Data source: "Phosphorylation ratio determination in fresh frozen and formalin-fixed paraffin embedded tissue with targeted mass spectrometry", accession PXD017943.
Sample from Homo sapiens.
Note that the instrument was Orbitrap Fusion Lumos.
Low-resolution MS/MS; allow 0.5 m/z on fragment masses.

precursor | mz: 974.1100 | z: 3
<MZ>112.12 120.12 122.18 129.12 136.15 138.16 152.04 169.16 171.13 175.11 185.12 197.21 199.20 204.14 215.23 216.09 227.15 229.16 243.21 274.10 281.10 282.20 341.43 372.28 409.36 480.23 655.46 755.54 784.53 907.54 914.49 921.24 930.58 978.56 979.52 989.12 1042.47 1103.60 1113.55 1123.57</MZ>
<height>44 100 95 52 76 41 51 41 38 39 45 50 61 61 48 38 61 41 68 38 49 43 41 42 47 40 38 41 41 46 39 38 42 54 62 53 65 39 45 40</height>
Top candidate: none found
Precursor neutral mass: 2919.308 Da